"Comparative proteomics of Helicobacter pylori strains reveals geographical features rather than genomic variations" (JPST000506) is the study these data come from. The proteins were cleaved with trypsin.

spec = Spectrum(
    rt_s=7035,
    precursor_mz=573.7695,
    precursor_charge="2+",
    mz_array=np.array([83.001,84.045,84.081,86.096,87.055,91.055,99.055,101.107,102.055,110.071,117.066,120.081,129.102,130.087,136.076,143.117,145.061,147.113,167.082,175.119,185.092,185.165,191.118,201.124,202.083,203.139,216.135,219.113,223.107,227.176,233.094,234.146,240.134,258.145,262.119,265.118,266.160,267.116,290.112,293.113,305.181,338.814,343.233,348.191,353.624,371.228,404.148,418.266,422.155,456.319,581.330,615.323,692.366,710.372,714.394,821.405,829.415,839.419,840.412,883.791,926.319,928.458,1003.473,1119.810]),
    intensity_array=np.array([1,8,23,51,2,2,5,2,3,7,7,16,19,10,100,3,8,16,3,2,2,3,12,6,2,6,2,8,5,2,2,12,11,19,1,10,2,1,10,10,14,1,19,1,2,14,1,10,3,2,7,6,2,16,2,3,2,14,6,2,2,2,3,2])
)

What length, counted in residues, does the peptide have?
A total of 10 residues.

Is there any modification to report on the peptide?
No, none.

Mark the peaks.
147.113 is y1 +K, 234.146 is y2 +S, 305.181 is y3 +A, 418.266 is y4 +L, 581.330 is y5 +Y, 710.372 is y6 +E, 839.419 is y7 +E, 145.061 is b2 +GS, 129.102 is y1-H2O, 130.087 is y1-NH3, 216.135 is y2-H2O, 692.366 is y6-H2O, 821.405 is y7-H2O, 290.112 is b3-H2O, 117.066 is a2, 265.118 is YE-CO internal, 293.113 is YE internal, 348.191 is YLA internal, 404.148 is YEE-H2O internal, 422.155 is YEE internal, 84.045 is imm E-H2O, 84.081 is imm K-NH3, 86.096 is imm L/I, 101.107 is imm K, 102.055 is imm E, 136.076 is imm Y

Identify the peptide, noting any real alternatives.
GSYEEYLASK (high, 99%)

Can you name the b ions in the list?
b2.